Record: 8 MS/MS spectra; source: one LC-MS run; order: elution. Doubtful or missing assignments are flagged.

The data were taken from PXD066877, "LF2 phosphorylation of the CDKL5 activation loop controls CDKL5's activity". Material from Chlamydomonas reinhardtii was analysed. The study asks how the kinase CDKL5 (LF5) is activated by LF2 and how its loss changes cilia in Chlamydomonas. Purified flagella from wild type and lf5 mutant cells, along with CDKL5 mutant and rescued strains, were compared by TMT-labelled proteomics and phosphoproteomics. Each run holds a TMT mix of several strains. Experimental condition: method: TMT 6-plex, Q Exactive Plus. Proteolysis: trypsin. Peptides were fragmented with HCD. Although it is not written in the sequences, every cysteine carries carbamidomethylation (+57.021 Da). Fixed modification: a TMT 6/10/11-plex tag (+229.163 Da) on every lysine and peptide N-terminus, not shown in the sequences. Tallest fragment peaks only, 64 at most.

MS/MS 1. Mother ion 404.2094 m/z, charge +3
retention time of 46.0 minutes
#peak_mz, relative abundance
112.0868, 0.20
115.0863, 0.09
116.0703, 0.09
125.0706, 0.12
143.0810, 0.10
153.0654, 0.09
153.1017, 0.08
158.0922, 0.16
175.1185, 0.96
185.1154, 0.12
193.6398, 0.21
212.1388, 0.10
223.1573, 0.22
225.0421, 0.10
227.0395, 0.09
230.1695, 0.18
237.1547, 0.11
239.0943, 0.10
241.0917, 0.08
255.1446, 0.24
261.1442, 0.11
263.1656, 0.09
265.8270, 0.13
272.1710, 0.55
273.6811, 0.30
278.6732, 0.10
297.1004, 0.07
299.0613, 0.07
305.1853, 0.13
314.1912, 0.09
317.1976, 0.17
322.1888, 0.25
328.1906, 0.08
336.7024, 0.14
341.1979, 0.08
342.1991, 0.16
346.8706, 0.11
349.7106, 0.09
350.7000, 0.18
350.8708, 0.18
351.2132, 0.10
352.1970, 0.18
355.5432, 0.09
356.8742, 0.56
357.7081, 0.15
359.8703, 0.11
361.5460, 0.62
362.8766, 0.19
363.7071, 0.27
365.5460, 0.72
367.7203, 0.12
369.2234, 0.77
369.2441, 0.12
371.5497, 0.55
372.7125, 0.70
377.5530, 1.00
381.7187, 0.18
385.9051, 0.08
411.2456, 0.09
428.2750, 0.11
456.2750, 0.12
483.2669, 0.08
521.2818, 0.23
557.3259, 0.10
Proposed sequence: RSTS[Phospho]TPPR (confidence 40%); else RSTST[Phospho]PPR (confidence 35%); else RST[Phospho]STPPR (confidence 20%)
Localization is not certain.
Explained peaks under the best match: 112.0868 = immonium R-NH3, 158.0922 = y1-NH3, 175.1185 = y1, 185.1154 = y3^2, 193.6398 = b1^2, 230.1695 = whole tag, 237.1547 = b2^2, 255.1446 = y2-NH3, 272.1710 = y2, 278.6732 = b3-H2O^2, 322.1888 = b4-H3PO4^2, 351.2132 = y3-H2O, 352.1970 = y3-NH3, 369.2234 = y3, 371.5497 = prec-H3PO4^3, 372.7125 = b5-H3PO4^2, 456.2750 = b2-NH3, 557.3259 = b3-NH3

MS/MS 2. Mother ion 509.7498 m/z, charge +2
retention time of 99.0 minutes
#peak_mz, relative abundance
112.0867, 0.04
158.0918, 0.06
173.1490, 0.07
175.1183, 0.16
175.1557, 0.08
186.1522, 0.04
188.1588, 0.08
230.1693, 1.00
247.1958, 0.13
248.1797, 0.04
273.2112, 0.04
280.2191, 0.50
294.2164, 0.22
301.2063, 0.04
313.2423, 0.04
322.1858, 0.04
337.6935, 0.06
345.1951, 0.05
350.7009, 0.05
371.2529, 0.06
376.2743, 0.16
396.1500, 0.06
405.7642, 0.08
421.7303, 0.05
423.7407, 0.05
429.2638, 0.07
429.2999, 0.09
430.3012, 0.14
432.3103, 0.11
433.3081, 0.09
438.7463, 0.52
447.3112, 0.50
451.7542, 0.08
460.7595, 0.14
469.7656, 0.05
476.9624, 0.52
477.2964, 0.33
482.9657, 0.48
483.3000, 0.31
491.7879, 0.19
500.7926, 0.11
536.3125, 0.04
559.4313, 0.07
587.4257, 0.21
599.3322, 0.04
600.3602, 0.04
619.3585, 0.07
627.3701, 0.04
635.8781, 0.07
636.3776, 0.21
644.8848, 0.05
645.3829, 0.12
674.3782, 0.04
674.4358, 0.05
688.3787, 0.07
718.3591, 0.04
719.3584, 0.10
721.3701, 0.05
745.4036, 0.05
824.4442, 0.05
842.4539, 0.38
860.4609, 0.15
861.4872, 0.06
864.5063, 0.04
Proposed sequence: AGATS[Phospho]FR (confidence 50%); else AGAT[Phospho]SFR (confidence 35%)
Localization is not certain.
Explained peaks under the best match: 112.0867 = immonium R-NH3, 158.0918 = y1-NH3, 175.1183 = y1, 230.1693 = whole tag, 273.2112 = a1, 301.2063 = b1, 322.1858 = y2, 429.2638 = b3, 460.7595 = prec-H3PO4^2, 599.3322 = b5-H3PO4

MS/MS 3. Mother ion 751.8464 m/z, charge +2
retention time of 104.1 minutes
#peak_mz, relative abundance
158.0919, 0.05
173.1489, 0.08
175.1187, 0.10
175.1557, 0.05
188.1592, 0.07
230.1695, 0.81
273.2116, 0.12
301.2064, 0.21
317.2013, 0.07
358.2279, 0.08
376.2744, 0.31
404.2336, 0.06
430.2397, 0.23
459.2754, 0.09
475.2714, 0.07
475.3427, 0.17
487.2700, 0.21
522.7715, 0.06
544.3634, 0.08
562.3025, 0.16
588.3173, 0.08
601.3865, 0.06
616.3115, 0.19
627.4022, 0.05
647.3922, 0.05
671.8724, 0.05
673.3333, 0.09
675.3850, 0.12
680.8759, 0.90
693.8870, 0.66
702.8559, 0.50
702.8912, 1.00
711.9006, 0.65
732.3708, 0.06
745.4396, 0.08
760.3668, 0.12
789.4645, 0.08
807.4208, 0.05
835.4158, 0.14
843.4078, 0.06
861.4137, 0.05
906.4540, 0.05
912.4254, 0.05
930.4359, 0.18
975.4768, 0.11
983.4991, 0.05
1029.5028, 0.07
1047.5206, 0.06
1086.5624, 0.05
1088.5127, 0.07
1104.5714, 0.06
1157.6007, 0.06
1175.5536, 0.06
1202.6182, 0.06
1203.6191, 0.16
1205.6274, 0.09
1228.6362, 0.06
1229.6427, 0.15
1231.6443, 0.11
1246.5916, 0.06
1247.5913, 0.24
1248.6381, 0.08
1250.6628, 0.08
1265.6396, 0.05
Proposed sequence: SSASLCAS[Phospho]PTGR (confidence 99%)
Modifications: phosphorylation on S8; Elemental formula: C54[13C]4H101N17[15N]O24PS; Precursor error: -1.1 ppm
Explained peaks: 158.0919 = y1-NH3, 175.1187 = y1, 230.1695 = whole tag, 317.2013 = b1, 404.2336 = b2, 430.2397 = y4, 475.2714 = b3, 562.3025 = b4, 647.3922 = a5, 675.3850 = b5, 702.8559 = prec-H3PO4^2, 807.4208 = a6, 835.4158 = b6, 843.4078 = y8-H3PO4, 906.4540 = b7, 930.4359 = y9-H3PO4, 975.4768 = b8-H3PO4, 1088.5127 = y11-H3PO4

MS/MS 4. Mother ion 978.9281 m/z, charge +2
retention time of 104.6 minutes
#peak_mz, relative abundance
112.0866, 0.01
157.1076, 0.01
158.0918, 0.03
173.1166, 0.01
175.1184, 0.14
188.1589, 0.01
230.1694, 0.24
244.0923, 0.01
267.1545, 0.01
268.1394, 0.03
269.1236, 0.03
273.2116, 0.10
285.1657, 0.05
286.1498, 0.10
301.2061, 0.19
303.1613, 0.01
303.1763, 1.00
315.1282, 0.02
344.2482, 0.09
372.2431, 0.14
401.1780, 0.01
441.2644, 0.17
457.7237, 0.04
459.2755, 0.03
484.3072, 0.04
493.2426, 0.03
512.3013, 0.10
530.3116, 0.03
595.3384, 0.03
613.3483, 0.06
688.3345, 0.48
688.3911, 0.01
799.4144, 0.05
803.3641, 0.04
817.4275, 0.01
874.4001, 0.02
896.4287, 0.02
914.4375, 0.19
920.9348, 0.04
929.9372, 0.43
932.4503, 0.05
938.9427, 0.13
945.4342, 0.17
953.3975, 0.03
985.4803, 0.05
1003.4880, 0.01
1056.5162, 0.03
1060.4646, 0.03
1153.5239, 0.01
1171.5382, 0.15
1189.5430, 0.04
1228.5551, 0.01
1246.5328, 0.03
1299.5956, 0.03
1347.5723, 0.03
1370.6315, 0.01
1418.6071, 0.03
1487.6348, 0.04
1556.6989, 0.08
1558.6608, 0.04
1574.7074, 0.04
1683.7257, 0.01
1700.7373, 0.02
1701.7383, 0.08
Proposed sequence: AAS[Phospho]ATGEDAADGAAADQR (confidence 85%); else AASAT[Phospho]GEDAADGAAADQR (confidence 15%)
Localization is not certain.
Modifications: phosphorylation on S3; Elemental formula: C71[13C]4H123N23[15N]O35P; Precursor error: -0.4 ppm
Explained peaks under the best match: 112.0866 = immonium R-NH3, 157.1076 = y1-H2O, 158.0918 = y1-NH3, 175.1184 = y1, 230.1694 = whole tag, 244.0923 = int. DQ, 273.2116 = a1, 285.1657 = y2-H2O, 286.1498 = y2-NH3, 301.2061 = b1, 303.1763 = y2, 315.1282 = int. ADQ, 344.2482 = a2, 372.2431 = b2, 401.1780 = y3-NH3, 441.2644 = b3-H3PO4, 512.3013 = b4-H3PO4, 613.3483 = b5-H3PO4, 688.3345 = y7, 799.4144 = b7-H3PO4, 803.3641 = y8, 874.4001 = y9, 914.4375 = b8-H3PO4, 929.9372 = prec-H3PO4^2, 945.4342 = y10, 985.4803 = b9-H3PO4, 1056.5162 = b10-H3PO4, 1060.4646 = y11, 1171.5382 = b11-H3PO4, 1228.5551 = b12-H3PO4, 1246.5328 = y13, 1299.5956 = b13-H3PO4, 1347.5723 = y14, 1370.6315 = b14-H3PO4, 1418.6071 = y15, 1487.6348 = y16-H3PO4, 1556.6989 = b16-H3PO4, 1558.6608 = y17-H3PO4

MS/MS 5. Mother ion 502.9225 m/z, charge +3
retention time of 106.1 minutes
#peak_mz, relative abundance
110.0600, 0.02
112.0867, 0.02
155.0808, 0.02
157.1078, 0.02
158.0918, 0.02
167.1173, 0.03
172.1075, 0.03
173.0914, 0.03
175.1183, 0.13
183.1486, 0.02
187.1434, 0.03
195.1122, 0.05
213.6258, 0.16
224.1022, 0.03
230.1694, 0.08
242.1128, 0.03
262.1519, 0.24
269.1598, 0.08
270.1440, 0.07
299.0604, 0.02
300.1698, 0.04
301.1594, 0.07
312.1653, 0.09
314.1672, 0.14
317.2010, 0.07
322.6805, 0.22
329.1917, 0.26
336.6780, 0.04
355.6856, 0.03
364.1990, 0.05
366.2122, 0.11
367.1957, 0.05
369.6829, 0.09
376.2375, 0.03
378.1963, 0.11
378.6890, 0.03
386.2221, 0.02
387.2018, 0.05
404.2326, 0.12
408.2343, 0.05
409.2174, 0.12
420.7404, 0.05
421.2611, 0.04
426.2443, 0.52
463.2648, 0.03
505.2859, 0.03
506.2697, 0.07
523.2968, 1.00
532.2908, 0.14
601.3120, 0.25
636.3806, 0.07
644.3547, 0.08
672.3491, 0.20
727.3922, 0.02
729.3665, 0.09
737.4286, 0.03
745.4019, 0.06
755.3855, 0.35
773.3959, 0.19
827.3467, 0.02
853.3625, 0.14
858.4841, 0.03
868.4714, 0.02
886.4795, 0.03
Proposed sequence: SSQS[Phospho]ATLPPPGR (confidence 99%)
Modifications: phosphorylation on S4; Elemental formula: C58[13C]4H105N17[15N]O23P; Precursor error: +1.0 ppm
Explained peaks: 112.0867 = immonium R-NH3, 155.0808 = int. PG, 157.1078 = y1-H2O, 158.0918 = y1-NH3, 167.1173 = int. PP-CO, 173.0914 = int. AT, 175.1183 = y1, 195.1122 = int. PP, 213.6258 = y4^2, 230.1694 = whole tag, 262.1519 = y5^2, 312.1653 = y3-NH3, 317.2010 = b1, 329.1917 = y3, 376.2375 = a2, 386.2221 = b2-H2O, 404.2326 = b2, 408.2343 = y4-H2O, 409.2174 = y4-NH3, 426.2443 = y4, 506.2697 = y5-NH3, 523.2968 = y5, 532.2908 = b3, 601.3120 = b4-H3PO4, 636.3806 = y6, 672.3491 = b5-H3PO4, 737.4286 = y7, 773.3959 = b6-H3PO4, 853.3625 = b6-H2O, 886.4795 = b7-H3PO4

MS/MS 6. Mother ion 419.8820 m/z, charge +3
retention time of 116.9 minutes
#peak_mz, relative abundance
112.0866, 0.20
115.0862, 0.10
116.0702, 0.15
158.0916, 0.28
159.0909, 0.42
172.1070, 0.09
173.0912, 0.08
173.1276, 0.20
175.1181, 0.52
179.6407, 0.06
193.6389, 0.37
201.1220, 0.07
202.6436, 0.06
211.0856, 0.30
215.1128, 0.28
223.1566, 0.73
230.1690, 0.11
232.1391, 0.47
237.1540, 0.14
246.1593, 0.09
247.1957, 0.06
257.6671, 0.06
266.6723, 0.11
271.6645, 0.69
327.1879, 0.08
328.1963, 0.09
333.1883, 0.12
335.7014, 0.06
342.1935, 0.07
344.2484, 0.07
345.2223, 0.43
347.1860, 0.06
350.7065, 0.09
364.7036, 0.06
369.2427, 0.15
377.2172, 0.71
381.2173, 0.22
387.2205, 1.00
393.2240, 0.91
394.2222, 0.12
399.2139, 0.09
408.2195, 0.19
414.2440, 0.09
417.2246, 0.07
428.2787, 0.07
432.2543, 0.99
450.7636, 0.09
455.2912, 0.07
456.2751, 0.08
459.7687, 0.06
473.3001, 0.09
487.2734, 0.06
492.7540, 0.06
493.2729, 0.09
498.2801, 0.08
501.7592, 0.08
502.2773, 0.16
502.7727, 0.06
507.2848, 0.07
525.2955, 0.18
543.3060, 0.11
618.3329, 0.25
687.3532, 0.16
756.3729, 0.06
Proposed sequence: RSS[Phospho]WSIGR (confidence 99%)
Modifications: phosphorylation on S3; Elemental formula: C48[13C]4H86N16[15N]O17P; Precursor error: +0.9 ppm
Explained peaks: 112.0866 = immonium R-NH3, 158.0916 = y1-NH3, 159.0909 = immonium W, 173.1276 = int. SI-CO, 175.1181 = y1, 193.6389 = b1^2, 201.1220 = int. SI, 215.1128 = y2-NH3, 230.1690 = whole tag, 232.1391 = y2, 237.1540 = b2^2, 271.6645 = b3-H3PO4^2, 328.1963 = y3-NH3, 345.2223 = y3, 364.7036 = b4-H3PO4^2, 387.2205 = prec-H3PO4^3, 408.2195 = b5-H3PO4^2, 414.2440 = y4-H2O, 432.2543 = y4, 455.2912 = b2-H2O, 456.2751 = b2-NH3, 473.3001 = b2, 493.2729 = b7-H3PO4^2, 618.3329 = y5, 687.3532 = y6-H3PO4

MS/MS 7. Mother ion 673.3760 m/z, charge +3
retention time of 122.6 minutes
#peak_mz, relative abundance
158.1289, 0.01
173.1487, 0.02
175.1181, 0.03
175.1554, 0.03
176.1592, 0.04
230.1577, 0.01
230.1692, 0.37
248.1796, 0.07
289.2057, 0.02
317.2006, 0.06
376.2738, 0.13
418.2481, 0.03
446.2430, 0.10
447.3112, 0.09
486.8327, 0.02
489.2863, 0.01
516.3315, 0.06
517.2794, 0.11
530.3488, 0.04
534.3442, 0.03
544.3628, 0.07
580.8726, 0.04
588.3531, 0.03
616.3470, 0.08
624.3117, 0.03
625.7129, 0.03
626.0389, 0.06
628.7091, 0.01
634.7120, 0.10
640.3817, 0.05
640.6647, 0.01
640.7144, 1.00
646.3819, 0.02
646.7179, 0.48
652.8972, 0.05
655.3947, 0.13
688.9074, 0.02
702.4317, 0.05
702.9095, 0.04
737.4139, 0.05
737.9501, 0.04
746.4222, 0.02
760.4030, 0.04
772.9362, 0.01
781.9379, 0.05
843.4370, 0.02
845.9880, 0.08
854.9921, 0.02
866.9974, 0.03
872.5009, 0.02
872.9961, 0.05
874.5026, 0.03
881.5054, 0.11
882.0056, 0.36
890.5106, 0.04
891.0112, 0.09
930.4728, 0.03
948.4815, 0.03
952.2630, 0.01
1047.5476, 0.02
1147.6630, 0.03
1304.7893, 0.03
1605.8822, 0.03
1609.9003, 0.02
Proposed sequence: SEAVGSTSVKS[Phospho]AK (confidence 99%)
Modifications: phosphorylation on S11; Elemental formula: C75[13C]12H152N18[15N]3O30P; Precursor error: -0.2 ppm
Explained peaks: 230.1692 = whole tag, 289.2057 = a1, 317.2006 = b1, 376.2738 = y1, 418.2481 = a2, 446.2430 = b2, 447.3112 = y2, 486.8327 = y5-H3PO4^2, 489.2863 = a3, 516.3315 = y3-H3PO4, 517.2794 = b3, 530.3488 = y6-H3PO4^2, 544.3628 = int. SVK, 580.8726 = y7-H3PO4^2, 588.3531 = a4, 616.3470 = b4, 640.7144 = prec-H3PO4^3, 652.8972 = y9-H3PO4^2, 702.4317 = y10-H3PO4^2, 702.9095 = b10^2, 737.4139 = b11-H3PO4^2, 737.9501 = y11-H3PO4^2, 760.4030 = b6, 772.9362 = b12-H3PO4^2, 843.4370 = b7-H2O, 930.4728 = b8-H2O, 948.4815 = b8, 1047.5476 = b9, 1304.7893 = y9-H3PO4

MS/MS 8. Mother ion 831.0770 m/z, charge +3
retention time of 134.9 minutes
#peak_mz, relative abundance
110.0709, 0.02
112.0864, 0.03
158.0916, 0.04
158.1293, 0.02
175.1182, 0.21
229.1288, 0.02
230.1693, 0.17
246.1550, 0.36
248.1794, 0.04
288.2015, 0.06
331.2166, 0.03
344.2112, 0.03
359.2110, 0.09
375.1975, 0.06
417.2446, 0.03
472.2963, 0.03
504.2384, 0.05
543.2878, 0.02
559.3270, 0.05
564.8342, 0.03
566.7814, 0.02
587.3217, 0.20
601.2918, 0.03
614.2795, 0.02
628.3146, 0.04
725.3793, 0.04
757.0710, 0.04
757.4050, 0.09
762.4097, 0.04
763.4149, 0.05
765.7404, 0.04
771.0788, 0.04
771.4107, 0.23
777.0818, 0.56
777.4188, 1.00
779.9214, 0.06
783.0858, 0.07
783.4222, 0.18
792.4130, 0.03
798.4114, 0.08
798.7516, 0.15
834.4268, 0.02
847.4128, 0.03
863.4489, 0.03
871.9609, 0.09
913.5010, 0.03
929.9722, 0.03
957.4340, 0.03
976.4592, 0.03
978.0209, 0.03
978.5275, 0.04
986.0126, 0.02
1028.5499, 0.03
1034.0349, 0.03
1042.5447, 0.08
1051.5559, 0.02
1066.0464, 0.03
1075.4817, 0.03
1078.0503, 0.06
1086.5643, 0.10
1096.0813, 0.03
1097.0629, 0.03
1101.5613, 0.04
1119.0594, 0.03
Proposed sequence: ELDM[Oxidation]TKS[Phospho]RELTEEEAR (confidence 98%)
Modifications: oxidation on M4 and phosphorylation on S7; Elemental formula: C94[13C]8H174N25[15N]2O40PS; Precursor error: +0.5 ppm
Explained peaks: 112.0864 = immonium R-NH3, 158.0916 = y1-NH3, 175.1182 = y1, 229.1288 = y2-NH3, 230.1693 = whole tag, 246.1550 = y2, 331.2166 = a1, 359.2110 = b1, 375.1975 = y3, 472.2963 = b2, 504.2384 = y4, 559.3270 = a3, 566.7814 = y9^2, 587.3217 = b3, 601.2918 = y10-H3PO4^2, 771.4107 = b5-CH4SO, 779.9214 = y11-H3PO4^2, 798.4114 = prec-H3PO4^3, 798.7516 = prec-H3PO4^3 13C, 847.4128 = y7, 929.9722 = b11^2, 976.4592 = y8